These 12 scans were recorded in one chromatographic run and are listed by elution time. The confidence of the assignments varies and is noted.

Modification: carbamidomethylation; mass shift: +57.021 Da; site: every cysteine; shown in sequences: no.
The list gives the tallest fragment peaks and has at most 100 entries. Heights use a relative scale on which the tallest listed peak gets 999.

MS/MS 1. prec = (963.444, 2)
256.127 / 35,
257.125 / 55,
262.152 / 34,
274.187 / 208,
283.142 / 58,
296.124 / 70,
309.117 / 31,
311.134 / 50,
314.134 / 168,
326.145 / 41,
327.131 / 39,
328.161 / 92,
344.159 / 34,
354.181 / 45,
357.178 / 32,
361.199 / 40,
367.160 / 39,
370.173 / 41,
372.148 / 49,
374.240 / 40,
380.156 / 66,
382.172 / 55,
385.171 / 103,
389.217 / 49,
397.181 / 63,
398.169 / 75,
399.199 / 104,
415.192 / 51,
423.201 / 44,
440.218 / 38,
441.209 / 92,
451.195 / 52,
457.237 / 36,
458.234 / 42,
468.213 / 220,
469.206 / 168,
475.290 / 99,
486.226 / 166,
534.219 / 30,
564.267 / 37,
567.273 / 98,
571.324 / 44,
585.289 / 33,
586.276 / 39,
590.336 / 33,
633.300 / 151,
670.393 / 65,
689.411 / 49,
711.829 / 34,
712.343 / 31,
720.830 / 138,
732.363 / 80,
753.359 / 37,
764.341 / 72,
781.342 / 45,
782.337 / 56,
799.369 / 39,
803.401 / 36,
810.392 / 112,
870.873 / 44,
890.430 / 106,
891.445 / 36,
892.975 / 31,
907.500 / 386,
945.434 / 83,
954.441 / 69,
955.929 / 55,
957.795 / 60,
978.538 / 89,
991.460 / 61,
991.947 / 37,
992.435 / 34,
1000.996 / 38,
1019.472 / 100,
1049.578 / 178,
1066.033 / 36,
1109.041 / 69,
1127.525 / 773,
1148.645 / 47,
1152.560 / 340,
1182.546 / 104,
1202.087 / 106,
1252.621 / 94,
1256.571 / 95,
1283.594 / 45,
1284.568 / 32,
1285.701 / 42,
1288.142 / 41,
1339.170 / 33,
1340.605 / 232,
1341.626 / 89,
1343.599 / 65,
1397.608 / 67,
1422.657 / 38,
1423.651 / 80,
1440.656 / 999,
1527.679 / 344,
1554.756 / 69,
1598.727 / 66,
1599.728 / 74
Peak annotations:
ion	m/z
y2	361.199
y5	753.359
y6	810.392
y9	1127.525
y9++	564.267
y10	1256.571
y11	1343.599
y12	1440.656
y12++	720.830
y13	1527.679
y13++	764.341
y14	1598.727
b4	328.161
b5	399.199
b6	486.226
b9	799.369
y12-H2O	1422.657
y12-H2O++	711.829
b4-NH3	311.134
b5-NH3	382.172
b6-H2O	468.213
b6-NH3	469.206
b9-H2O	781.342
b9-NH3	782.337
b14-NH3	1284.568
a6	458.234
precursor-H2O++	954.441
internal-ASP	256.127
internal-AAN	257.125
internal-PSE-H2O	296.124
internal-PSE	314.134
internal-NASP	370.173
internal-TYW	451.195
y14 isotope	1599.728
Candidates, best first:
  AAANASPSEPGYGQTYWR (confidence 0.99)
Bonds covered: 9 of 17; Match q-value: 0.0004

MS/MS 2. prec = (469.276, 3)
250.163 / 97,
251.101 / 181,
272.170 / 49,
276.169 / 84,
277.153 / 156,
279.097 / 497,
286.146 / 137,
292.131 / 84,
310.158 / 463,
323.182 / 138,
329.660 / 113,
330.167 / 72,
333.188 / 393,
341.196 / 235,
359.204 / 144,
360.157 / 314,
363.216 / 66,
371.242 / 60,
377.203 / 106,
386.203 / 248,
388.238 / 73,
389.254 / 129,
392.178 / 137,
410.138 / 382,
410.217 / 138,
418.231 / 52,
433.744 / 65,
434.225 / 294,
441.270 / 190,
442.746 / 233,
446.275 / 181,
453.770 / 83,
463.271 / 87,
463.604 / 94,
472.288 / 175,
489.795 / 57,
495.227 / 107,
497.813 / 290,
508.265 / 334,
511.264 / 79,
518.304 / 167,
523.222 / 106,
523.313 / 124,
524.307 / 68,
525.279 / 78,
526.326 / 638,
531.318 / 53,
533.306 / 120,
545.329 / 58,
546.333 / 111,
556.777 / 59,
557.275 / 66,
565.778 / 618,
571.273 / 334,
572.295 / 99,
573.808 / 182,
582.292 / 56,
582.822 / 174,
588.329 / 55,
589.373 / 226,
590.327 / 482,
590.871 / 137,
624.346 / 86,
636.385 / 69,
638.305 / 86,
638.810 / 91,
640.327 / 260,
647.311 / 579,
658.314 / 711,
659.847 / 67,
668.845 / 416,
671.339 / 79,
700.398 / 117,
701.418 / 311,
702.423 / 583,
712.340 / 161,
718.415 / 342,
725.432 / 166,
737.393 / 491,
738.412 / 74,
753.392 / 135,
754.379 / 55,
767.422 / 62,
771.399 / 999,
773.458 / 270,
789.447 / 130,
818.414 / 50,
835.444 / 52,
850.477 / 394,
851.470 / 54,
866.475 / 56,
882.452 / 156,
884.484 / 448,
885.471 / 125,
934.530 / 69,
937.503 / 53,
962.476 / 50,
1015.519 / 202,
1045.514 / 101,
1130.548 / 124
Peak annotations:
ion	m/z
y2	272.170
y3	359.204
y4	472.288
y7	725.432
y7++	363.216
y8++	441.270
y9++	497.813
y10++	526.326
b3	525.279
b4++	341.196
b6	835.444
b6++	418.231
b7	934.530
b8++	524.307
b3-NH3	508.265
precursor-H2O+++	463.271
precursor-NH3+++	463.604
Candidates, best first:
  K(bio)GIRPGVISPR (confidence 0.40)

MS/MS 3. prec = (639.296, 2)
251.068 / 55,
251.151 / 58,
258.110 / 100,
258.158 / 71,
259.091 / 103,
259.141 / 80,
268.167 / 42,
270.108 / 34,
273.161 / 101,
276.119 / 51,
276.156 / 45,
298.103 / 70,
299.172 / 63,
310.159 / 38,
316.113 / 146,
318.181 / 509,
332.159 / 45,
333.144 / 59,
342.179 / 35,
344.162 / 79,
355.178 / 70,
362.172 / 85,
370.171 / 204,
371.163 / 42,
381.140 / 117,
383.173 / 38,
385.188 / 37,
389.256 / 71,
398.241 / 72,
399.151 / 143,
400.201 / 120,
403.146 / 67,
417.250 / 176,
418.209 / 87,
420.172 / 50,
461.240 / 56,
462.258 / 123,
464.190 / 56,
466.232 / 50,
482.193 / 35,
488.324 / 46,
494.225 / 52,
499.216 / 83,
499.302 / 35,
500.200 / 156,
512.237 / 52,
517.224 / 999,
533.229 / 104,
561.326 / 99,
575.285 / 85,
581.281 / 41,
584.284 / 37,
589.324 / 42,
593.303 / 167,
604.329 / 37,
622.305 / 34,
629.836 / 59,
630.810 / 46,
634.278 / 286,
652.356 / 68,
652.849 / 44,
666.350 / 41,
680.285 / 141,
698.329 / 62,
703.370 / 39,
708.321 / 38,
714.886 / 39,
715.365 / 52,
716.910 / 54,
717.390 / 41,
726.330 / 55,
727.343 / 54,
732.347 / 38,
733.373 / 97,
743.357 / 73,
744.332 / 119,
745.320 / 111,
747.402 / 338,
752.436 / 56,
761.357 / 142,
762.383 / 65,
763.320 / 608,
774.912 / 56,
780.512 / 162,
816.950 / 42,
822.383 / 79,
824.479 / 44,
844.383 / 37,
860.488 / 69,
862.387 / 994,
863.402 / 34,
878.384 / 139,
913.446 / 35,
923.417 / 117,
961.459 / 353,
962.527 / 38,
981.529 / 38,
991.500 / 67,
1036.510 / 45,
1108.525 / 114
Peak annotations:
ion	m/z
y2	276.119
y3	333.144
y4	420.172
y5	517.224
y6	680.285
y8	878.384
b3	400.201
b6	761.357
y2-H2O	258.110
y2-NH3	259.091
y3-NH3	316.113
y4-NH3	403.146
y5-H2O	499.216
y5-NH3	500.200
y7-H2O	763.320
b3-NH3	383.173
b5-NH3	581.281
b6-H2O	743.357
b6-NH3	744.332
internal-PTY-H2O	344.162
internal-PTY	362.172
internal-PSGQ	370.171
internal-WPT	385.188
Candidates, best first:
  VNWPTYPSGQE (confidence 0.99)
Bonds covered: 6 of 10; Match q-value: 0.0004; From protein: Pyruvate dehydrogenase E1 component subunit alpha (pdhA, Q1D8Y8); Protein positions: 355-365

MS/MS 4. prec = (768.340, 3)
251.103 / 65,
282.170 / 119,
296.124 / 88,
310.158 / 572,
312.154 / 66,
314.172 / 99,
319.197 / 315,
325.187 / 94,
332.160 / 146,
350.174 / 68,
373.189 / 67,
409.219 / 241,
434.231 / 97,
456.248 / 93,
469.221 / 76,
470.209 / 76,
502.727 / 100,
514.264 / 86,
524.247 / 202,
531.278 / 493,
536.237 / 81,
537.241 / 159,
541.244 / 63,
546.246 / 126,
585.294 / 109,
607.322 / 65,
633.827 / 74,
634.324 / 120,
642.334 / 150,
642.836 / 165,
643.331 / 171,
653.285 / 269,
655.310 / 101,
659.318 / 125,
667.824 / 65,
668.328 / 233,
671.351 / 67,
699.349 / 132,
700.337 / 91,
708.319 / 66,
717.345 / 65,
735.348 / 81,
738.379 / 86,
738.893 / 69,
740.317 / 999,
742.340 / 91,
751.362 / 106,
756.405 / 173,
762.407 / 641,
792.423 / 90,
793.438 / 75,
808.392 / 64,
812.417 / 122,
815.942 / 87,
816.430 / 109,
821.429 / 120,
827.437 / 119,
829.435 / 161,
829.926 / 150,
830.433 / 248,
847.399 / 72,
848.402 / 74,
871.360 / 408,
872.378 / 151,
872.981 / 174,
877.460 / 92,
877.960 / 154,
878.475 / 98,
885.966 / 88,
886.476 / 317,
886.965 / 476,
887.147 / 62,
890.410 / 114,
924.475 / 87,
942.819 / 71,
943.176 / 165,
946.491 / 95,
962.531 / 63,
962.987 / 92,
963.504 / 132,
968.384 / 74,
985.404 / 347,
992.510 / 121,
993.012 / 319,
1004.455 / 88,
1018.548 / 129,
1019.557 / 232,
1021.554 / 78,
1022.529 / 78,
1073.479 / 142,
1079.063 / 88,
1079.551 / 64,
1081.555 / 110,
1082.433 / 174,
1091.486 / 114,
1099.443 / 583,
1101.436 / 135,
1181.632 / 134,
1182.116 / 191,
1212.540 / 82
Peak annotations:
ion	m/z
y3	409.219
y4	524.247
y5	653.285
y6	740.317
y7	871.360
y8	985.404
y9	1099.443
y10	1212.540
b3	350.174
b5	536.237
b6	890.410
b7	1004.455
b7++	502.727
b8	1091.486
b8++	546.246
y8-NH3	968.384
y9-NH3	1082.433
b3-H2O	332.160
b8-H2O	1073.479
b8-H2O++	537.241
b11-NH3++	708.319
internal-ADK(bio)	541.244
Candidates, best first:
  VSYADK(bio)NSLNNMSEDYAR (confidence 0.90)
Bonds covered: 12 of 17; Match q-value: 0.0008; From protein: ABC-three component systems C-terminal domain-containing protein (MXAN_1904, Q1DB24); Protein positions: 205-222

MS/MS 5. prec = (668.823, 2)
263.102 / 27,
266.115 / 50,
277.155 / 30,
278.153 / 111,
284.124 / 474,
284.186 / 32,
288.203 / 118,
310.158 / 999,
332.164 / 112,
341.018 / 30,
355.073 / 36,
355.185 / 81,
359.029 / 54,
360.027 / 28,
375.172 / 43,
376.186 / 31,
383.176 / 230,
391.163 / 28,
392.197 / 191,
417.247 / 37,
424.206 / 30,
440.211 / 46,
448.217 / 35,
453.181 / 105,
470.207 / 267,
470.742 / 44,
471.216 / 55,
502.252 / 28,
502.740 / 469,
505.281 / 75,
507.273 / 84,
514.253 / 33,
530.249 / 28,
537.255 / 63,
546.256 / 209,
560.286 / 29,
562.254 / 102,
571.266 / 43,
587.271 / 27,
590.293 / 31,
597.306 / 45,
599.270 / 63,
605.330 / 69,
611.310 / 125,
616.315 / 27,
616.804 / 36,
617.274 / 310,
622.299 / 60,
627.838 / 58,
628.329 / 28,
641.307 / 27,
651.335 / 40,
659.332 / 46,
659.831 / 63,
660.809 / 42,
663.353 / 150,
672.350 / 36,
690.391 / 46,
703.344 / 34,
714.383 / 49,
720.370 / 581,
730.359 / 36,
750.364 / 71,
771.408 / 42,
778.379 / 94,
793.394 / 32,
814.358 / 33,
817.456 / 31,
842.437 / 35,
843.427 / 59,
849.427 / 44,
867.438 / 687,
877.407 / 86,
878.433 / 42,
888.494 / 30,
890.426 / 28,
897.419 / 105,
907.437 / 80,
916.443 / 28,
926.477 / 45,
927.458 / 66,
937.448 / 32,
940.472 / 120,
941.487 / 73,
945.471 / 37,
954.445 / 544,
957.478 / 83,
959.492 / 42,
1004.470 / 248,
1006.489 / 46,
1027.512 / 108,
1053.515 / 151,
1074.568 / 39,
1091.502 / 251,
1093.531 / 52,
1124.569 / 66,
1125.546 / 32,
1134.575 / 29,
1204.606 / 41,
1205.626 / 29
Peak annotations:
ion	m/z
y2	278.153
y3	392.197
y4	505.281
y6	663.353
y7	720.370
y8	867.438
y9++	611.310
b2	470.207
b3	617.274
b8++	530.249
y3-NH3	375.172
y7-NH3	703.344
y8-H2O	849.427
b2-NH3	453.181
b3-H2O	599.270
b6-H2O	814.358
Candidates, best first:
  DK(bio)FGGTINMK (confidence 0.90)
Bonds covered: 7 of 9; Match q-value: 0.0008

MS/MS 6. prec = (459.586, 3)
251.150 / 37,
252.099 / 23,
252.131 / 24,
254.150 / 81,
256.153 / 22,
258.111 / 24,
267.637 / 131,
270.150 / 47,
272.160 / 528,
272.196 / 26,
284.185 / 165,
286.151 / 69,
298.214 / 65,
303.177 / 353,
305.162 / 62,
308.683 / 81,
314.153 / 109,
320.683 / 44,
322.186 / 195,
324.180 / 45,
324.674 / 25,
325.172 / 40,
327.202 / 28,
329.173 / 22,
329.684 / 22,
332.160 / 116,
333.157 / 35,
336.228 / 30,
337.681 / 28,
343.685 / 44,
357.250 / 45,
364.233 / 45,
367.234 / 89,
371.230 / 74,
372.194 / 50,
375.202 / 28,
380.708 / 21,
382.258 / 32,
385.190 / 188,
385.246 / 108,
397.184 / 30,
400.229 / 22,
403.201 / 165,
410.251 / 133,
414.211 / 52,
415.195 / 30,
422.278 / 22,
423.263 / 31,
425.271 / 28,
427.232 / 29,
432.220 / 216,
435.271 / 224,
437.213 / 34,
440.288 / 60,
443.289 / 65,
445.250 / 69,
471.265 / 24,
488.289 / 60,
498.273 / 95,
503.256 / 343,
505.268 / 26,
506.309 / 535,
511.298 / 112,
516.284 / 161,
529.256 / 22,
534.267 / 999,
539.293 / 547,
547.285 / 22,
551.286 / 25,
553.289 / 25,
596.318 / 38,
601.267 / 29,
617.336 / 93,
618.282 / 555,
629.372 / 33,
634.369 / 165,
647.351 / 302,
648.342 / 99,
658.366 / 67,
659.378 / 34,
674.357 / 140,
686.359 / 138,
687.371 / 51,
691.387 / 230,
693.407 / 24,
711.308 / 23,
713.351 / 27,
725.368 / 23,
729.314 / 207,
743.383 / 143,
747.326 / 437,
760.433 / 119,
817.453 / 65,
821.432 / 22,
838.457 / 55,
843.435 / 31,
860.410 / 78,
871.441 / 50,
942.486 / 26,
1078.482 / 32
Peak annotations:
ion	m/z
y2	322.186
y3	435.271
y4	506.309
y5	634.369
y6	691.387
y7	838.457
b4	410.251
b5	539.293
b5++	270.150
b6	686.359
b6++	343.685
b7	743.383
b7++	372.194
b8	871.441
b9	942.486
y2-NH3	305.162
y5-NH3	617.336
y6-NH3	674.357
y6-NH3++	337.681
y7-NH3	821.432
b7-H2O	725.368
a4	382.258
a5	511.298
a6	658.366
internal-FGQ	333.157
Candidates, best first:
  GRPVEFGQALFR (confidence 0.99)
Bonds covered: 7 of 11; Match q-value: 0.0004

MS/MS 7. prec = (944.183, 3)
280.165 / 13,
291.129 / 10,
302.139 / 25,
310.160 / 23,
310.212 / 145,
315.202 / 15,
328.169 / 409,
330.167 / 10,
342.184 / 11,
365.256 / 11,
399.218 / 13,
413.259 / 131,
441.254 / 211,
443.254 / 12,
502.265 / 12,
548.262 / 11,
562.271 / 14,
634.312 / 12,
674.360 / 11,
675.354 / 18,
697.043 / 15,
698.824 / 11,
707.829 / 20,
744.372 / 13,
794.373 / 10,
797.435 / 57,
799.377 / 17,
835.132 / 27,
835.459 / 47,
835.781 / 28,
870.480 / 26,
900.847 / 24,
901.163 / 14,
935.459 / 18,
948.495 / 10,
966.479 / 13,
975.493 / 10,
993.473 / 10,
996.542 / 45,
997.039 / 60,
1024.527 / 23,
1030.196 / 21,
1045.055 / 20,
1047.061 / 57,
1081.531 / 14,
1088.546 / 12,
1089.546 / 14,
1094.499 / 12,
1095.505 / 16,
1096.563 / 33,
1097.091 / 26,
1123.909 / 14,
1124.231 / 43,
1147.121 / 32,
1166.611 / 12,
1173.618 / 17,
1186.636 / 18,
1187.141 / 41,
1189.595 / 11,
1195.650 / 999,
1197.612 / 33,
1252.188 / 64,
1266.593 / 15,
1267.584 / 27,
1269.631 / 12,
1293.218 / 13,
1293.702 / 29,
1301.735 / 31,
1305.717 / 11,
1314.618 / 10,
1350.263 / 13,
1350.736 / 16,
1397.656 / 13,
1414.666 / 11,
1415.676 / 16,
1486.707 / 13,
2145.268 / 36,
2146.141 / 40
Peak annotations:
ion	m/z
y16++	996.542
y17++	1047.061
y19++	1147.121
y20++	1195.650
y21++	1252.188
y21+++	835.132
y22++	1301.735
y23++	1350.263
b3	328.169
b4	441.254
b20++	1187.141
y9-NH3	1266.593
y20-H2O++	1186.636
b3-H2O	310.160
a4	413.259
internal-PVI	310.212
y21+++ isotope	835.459
y16++ isotope	997.039
Candidates, best first:
  MPVIPTVTPTGLVLKEGERK(bio)PDAR (confidence 0.30)
  MPVIPTVTPTGLVLK(bio)EGERKPDAR (confidence 0.05)
Same sequence; the site is what is uncertain.

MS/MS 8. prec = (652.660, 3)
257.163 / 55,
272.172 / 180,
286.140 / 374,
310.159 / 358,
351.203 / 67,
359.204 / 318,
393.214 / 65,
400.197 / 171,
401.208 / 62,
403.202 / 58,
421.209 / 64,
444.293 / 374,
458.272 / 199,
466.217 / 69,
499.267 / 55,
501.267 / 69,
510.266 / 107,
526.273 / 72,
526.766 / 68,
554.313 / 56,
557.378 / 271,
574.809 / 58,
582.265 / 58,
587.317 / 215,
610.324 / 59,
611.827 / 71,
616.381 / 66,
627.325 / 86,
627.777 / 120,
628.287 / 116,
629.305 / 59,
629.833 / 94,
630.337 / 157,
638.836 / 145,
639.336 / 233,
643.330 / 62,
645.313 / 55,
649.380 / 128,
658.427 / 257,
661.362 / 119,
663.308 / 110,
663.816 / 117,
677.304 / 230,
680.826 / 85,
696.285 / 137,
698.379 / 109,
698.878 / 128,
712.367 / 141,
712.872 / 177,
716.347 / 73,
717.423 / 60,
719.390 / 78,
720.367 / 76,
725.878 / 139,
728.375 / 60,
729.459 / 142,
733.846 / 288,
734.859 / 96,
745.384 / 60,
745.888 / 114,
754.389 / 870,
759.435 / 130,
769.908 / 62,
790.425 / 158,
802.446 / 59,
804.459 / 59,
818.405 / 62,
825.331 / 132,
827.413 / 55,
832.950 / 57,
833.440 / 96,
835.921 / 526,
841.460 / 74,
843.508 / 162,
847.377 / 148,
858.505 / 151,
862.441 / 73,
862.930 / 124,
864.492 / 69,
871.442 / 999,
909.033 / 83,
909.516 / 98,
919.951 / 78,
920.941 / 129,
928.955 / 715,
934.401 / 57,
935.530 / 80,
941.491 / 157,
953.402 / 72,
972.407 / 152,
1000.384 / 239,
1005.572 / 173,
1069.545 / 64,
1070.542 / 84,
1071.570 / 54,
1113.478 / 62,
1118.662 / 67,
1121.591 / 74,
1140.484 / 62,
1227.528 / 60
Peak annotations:
ion	m/z
y4	444.293
y5	557.378
y6	658.427
y7	729.459
y8	843.508
y10++	554.313
y11++	611.827
y12++	661.362
y13++	725.878
y14++	754.389
y15++	835.921
y16++	871.442
y17++	928.955
b3	286.140
b9	1000.384
b10	1113.478
b11	1227.528
y2-NH3	257.163
y14-H2O++	745.384
y14-NH3++	745.888
y15-NH3++	827.413
y16-H2O++	862.441
y16-NH3++	862.930
y17-H2O++	919.951
Candidates, best first:
  VDAYGEVDELNATLGLVR, carrying a sodium ion in place of a proton (+21.982 Da) at an undetermined site (confidence 0.45)
  VDAYGEVDELNATIGLVR plus a sodium ion in place of a proton (+21.982 Da), site not determined (confidence 0.45)
Mass alone cannot separate the I and L versions.

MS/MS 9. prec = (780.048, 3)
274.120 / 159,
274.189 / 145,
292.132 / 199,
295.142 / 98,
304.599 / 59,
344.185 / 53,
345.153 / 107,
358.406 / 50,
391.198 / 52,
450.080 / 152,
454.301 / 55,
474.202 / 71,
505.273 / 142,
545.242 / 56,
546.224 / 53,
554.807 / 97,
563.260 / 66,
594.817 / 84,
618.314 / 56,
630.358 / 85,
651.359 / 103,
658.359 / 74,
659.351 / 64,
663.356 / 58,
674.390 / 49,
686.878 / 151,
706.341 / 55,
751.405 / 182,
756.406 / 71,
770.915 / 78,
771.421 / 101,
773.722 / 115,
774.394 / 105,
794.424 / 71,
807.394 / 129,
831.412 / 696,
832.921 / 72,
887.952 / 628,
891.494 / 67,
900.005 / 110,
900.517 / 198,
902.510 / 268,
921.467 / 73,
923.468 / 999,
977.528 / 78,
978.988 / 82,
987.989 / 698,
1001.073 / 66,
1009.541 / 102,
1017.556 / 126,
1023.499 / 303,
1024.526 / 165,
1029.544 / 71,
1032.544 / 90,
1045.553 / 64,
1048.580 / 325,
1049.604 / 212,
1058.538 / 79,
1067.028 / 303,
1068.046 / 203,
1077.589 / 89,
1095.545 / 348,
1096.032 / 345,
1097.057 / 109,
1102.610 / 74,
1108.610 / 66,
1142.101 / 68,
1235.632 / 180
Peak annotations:
ion	m/z
y2	274.189
y5	630.358
y9++	594.817
y10++	651.359
y11++	686.878
y12++	751.405
y13++	831.412
y14++	887.952
y15++	923.468
y16++	987.989
y17++	1023.499
y18++	1067.028
y19++	1095.545
b3	292.132
b6	563.260
y16-H2O++	978.988
y18-NH3++	1058.538
b3-H2O	274.120
b4-H2O	345.153
b5-H2O	474.202
b6-H2O	545.242
precursor-H2O+++	773.722
Candidates, best first:
  FGSAEALCEALRECIVQEVR picked at isotope +1 (confidence 0.99)
Bonds covered: 13 of 19; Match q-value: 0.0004; From protein: Serine/threonine kinase family protein (MXAN_4371, Q1D479); Protein positions: 316-335

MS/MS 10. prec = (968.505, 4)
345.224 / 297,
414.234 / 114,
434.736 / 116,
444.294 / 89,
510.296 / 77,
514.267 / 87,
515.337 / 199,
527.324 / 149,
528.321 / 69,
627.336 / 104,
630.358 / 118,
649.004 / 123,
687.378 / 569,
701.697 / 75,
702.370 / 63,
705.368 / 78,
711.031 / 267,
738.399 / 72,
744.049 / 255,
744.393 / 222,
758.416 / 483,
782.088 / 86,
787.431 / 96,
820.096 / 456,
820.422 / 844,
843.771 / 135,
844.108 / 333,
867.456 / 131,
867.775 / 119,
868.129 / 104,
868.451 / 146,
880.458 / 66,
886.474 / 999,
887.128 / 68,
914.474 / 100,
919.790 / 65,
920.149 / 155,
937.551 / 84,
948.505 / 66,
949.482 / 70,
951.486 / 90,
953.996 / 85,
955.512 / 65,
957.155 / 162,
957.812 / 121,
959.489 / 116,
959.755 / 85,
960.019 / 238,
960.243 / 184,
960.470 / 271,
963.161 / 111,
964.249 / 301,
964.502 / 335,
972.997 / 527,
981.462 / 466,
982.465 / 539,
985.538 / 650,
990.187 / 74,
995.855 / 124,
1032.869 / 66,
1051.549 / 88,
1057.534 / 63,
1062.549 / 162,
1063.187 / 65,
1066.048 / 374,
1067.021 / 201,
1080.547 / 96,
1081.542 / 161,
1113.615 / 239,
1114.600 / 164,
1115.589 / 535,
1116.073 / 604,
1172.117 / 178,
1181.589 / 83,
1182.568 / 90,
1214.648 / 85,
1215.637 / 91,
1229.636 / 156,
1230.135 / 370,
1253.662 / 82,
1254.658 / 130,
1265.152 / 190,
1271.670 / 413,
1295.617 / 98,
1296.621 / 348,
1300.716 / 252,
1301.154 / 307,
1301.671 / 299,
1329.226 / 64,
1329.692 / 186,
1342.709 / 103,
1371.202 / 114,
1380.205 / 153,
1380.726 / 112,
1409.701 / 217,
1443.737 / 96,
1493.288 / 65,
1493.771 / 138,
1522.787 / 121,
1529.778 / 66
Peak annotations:
ion	m/z
y3	345.224
y4	444.294
y5	515.337
y6	630.358
y7	687.378
y8	758.416
y9	886.474
y10	985.538
y11	1113.615
y12	1214.648
y13	1271.670
y14	1342.709
b12++	787.431
b16++	972.997
b16+++	649.004
b17++	1066.048
b17+++	711.031
b18++	1115.589
b18+++	744.049
b19++	1172.117
b20++	1229.636
b20+++	820.096
b21++	1265.152
b21+++	843.771
b22+++	867.456
b24+++	920.149
b25++	1443.737
b26++	1493.288
b26+++	995.855
y9-H2O	868.451
y9-H2O++	434.736
y13-H2O	1253.662
y13-NH3	1254.658
y13-H2O++	627.336
b16-NH3++	964.502
b17-NH3++	1057.534
b24-NH3++	1371.202
precursor-NH3++++	964.249
internal-DWVL	514.267
b21+++ isotope	844.108
b20++ isotope	1230.135
Candidates, best first:
  K(bio)GVTLLHVDREVANADWVLDAAGTQVQAGDAVVAR (confidence 0.75)

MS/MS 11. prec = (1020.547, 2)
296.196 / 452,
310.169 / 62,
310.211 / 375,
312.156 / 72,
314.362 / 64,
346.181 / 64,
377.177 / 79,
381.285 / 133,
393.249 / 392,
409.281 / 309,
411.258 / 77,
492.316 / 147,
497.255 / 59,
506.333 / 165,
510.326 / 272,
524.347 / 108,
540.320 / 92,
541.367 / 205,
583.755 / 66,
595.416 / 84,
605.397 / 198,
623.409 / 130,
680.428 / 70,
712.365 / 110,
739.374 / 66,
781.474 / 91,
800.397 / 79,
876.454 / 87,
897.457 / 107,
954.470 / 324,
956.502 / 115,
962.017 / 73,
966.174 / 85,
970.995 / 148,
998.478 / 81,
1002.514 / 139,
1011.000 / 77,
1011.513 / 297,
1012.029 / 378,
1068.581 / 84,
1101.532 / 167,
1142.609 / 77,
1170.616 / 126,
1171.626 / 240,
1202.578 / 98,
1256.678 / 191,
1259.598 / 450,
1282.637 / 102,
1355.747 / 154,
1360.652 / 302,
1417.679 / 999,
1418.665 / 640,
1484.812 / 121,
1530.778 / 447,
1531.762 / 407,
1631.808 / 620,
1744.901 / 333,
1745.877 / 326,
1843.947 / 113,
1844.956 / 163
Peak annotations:
ion	m/z
y3	393.249
y4	540.320
y6	712.365
y8	897.457
y9	954.470
y10	1101.532
y11	1202.578
y12	1259.598
y13	1360.652
y14	1417.679
y15	1530.778
y16	1631.808
y17	1744.901
y18	1843.947
y19++	970.995
b3	296.196
b4	409.281
b5	510.326
b6	623.409
b7	680.428
b8	781.474
b19++	962.017
b5-H2O	492.316
b6-H2O	605.397
a4	381.285
a6	595.416
precursor-NH3++	1012.029
internal-PVL	310.211
internal-PVLT	411.258
internal-PVLTL	524.347
y18 isotope	1844.956
Candidates, best first:
  VPVLTLGTGTFGGQGDFFKV (confidence 0.99)
Bonds covered: 16 of 19; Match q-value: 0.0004

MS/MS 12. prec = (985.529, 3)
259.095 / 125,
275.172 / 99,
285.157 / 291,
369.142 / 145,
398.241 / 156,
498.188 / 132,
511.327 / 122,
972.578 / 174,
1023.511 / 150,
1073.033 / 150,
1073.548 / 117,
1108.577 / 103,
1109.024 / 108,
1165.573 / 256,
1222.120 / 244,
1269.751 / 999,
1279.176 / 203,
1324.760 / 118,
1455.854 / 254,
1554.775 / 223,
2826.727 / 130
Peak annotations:
ion	m/z
y2	275.172
y14	1554.775
y18++	1023.511
y19++	1073.033
y21++	1165.573
y22++	1222.120
b3	285.157
b4	398.241
b5	511.327
Candidates, best first:
  GVQLLLNAVCAFLPNPKEATNEALDQK picked at isotope +1 (confidence 0.90)
Bonds covered: 8 of 26; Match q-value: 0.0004; From protein: Elongation factor G 1 (fusA1, Q1D9P5); Protein positions: 269-295

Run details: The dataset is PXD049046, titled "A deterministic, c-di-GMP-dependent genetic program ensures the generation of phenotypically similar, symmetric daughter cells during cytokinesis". Organism of origin: Myxococcus xanthus. The study asks how the diguanylate cyclase DmxA is recruited to the cell division site in Myxococcus xanthus and how its cytokinesis-timed c-di-GMP burst yields phenotypically similar daughter cells. Proximity labelling with miniTurbo-tagged baits (DmxA, FtsK) versus an sfGFP-miniTurbo control was used in cephalexin-treated cells to find divisome partners. Experimental condition: material: cells; treatment: biotin 100 µM and cephalexin 35 µg/ml; time: 4 h; medium: 1% CTT liquid medium; extract: streptavidin enrichment of biotinylated proteins, on-bead tryptic digest. Digestion of the proteins employed trypsin. For these measurements the instrument was Orbitrap Exploris 480 and fragmentation was done by HCD.